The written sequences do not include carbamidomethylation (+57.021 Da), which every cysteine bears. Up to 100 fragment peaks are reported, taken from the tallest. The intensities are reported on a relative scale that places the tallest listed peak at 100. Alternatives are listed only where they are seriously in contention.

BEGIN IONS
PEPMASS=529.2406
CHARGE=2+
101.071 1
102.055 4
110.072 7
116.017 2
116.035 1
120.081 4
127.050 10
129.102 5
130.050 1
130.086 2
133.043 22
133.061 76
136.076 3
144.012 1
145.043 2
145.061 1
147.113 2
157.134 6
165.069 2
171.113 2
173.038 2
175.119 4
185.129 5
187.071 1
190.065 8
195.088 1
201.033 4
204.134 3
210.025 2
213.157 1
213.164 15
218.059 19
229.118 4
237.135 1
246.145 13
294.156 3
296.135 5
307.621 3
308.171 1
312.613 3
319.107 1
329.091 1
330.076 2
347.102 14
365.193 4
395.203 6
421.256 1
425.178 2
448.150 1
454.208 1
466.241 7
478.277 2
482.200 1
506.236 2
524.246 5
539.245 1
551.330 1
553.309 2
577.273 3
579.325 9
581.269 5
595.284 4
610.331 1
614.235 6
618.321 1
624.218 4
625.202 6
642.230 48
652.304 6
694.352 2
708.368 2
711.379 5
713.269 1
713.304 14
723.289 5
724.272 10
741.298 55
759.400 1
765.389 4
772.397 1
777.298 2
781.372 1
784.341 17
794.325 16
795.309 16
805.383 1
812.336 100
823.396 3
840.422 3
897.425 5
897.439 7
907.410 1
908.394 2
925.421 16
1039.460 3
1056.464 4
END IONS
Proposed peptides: {"CGETGHVAIN": "99%"}
Mods: only the fixed ones | Precursor mass error: +0.8 ppm | Cleavages seen: 9 of 9 | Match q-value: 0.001 | From protein: CCHC-type zinc finger nucleic acid binding protein (CNBP, P62633) | Neutral mass: 1056.467 Da | Stretches of unproven order: none
Marked peaks: Imm-E = 102.06, Imm-H = 110.07, y1-NH3 = 116.04, a1 = 133.04, y1 = 133.06, internal AI-CO = 157.13, internal VA = 171.11, internal AI = 185.13, internal GE = 187.07, a2 = 190.07, internal GH = 195.09, b2 = 218.06, y2-NH3 = 229.12, internal HV = 237.14, y2 = 246.15, internal GHV = 294.16, internal TGH = 296.14, internal HVA = 308.17, b6-H2O++ = 312.61, a3 = 319.11, b3-H2O = 329.09, b3 = 347.10, internal GHVA = 365.19, internal TGHV = 395.20, internal HVAI = 421.26, internal ETGH = 425.18, b4 = 448.15, b9-H2O++ = 454.21, y5 = 553.31, y6 = 610.33, a6 = 614.24, b6-H2O = 624.22, b6 = 642.23, y7-NH3 = 694.35, y7 = 711.38, a7 = 713.30, b7-H2O = 723.29, b7 = 741.30, a8 = 784.34, b8-H2O = 794.33, b8 = 812.34, y8-NH3 = 823.40, y8 = 840.42, a9 = 897.43, y9 = 897.44, b9-H2O = 907.41, b9 = 925.42

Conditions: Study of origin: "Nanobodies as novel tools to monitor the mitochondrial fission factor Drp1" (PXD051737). Biological source: Homo sapiens. Sample conditions: strain: HEK293; material: cell lysate pull-down (bound fraction); extract: nanotrap immunoprecipitation. Protease: trypsin. For these measurements the instrument was Q Exactive HF. These are deconvoluted peaks, so an ion of higher charge, the precursor included, can appear at its 1+ m/z.